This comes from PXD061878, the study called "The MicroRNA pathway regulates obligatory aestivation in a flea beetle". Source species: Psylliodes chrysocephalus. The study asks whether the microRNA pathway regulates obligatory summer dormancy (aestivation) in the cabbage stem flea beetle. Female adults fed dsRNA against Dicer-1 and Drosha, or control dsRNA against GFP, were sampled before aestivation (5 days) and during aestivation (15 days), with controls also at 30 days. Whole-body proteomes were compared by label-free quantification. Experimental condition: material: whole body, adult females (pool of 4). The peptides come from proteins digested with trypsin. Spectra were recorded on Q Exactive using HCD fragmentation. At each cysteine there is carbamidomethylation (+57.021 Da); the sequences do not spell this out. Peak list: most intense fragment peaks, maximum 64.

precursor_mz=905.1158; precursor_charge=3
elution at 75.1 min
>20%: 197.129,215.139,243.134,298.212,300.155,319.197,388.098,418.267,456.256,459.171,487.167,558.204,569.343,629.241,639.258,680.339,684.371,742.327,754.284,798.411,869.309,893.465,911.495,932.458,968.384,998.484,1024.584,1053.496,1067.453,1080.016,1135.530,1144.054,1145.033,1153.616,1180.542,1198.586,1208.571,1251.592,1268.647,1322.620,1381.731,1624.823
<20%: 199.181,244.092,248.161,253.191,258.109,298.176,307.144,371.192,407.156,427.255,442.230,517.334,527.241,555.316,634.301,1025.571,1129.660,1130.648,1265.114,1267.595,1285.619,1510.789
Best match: ALLEGAYDQQNEIDELLNDIHATK (0.99)
Elemental formula: C117H185N31O43; Calculated mass: 2712.3243 Da; Mass error: +0.5 ppm; Explained intensity: 49%; Bonds covered: 18 of 23; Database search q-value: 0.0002; Taxon: Psylliodes chrysocephalus
Labelled peaks:
mz,ion
248.16,y2
319.20,y3
456.26,y4
569.34,y5
684.37,y6
798.41,y7
911.50,y8
1024.58,y9
1153.62,y10
1268.65,y11
1381.73,y12
1510.79,y13
1624.82,y14
998.48,y17^2
1080.02,y18^2
1144.05,y20^2
1208.57,y21^2
1265.11,y22^2
298.21,b3
427.26,b4
555.32,b6
932.46,y16-NH3^2
1135.53,y20-NH3^2
215.14,internal LE-CO
243.13,internal LE
244.09,internal DQ
258.11,internal EGA
300.16,internal LEG
371.19,internal LEGA
407.16,internal YDQ